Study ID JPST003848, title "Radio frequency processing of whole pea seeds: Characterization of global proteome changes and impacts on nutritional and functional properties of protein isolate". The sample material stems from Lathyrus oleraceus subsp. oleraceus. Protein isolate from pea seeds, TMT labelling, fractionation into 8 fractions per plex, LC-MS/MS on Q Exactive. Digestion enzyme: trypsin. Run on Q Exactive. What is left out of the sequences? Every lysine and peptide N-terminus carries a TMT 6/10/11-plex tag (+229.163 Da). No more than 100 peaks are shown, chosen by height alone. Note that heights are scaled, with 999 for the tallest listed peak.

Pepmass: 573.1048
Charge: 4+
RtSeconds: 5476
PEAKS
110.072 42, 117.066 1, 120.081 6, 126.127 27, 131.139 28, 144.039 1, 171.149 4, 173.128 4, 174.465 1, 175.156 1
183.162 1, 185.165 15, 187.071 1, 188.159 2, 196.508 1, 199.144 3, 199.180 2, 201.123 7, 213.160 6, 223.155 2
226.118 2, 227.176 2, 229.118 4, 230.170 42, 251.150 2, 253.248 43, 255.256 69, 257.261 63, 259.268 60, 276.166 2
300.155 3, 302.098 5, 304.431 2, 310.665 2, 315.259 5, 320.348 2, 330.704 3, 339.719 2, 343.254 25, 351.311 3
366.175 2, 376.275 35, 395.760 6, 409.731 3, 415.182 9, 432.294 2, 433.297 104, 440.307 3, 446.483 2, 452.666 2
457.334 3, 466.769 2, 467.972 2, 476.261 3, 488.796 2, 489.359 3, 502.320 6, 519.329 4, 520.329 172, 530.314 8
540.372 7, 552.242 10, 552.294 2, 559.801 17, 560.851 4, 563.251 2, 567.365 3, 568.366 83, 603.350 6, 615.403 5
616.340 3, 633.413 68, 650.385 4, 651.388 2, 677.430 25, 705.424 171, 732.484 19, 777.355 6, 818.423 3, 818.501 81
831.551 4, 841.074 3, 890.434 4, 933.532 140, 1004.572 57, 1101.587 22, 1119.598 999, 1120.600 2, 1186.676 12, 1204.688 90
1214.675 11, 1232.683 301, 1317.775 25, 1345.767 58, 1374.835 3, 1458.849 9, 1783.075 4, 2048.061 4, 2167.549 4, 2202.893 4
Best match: LPQHIDADLILVVLSGK
Chance of being right: 0.99
Elemental formula: C100[13C]8H183N23[15N]2O28; Theoretical neutral mass: 2288.3873 Da; Precursor mass error: +1.2 ppm; Backbone bonds with an ion: 16 of 16; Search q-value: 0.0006; Precursor neutral mass: 2288.390 Da; Cleavage: one end was not made by the enzyme
Assigned peaks:
| m/z | ion |
|---|---|
| 376.275 | y1 +K |
| 433.297 | y2 +G |
| 520.329 | y3 +S |
| 633.413 | y4 +L |
| 732.484 | y5 +V |
| 831.551 | y6 +V |
| 343.254 | b1 +L |
| 440.307 | b2 +P |
| 568.366 | b3 +Q |
| 705.424 | b4 +H |
| 818.501 | b5 +I |
| 933.532 | b6 +D |
| 1004.572 | b7 +A |
| 1119.598 | b8 +D |
| 1232.683 | b9 +L |
| 1345.767 | b10 +I |
| 1458.849 | b11 +L |
| 502.320 | y3-H2O |
| 615.403 | y4-H2O |
| 1101.587 | b8-H2O |
| 1214.675 | b9-H2O |
| 315.259 | a1 |
| 540.372 | a3 |
| 677.430 | a4 |
| 1204.688 | a9 |
| 1317.775 | a10 |
| 171.149 | VV-CO internal |
| 173.128 | LS-CO internal |
| 185.165 | LV-CO internal |
| 187.071 | DA internal |
| 199.144 | VV internal |
| 199.180 | LI-CO internal |
| 201.123 | LS internal |
| 213.160 | LV internal |
| 223.155 | HI-CO internal |
| 226.118 | PQ internal |
| 227.176 | LI internal |
| 229.118 | ID internal |
| 251.150 | HI internal |
| 300.155 | IDA internal |
| 302.098 | DAD internal |
| 366.175 | HID internal |
| 415.182 | IDAD internal |
| 476.261 | PQHI internal |
| 110.072 | imm. H |
| 230.170 | whole tag |
| 126.127 | reporter |
| 131.139 | reporter |
| 1120.600 | b8 M+1 |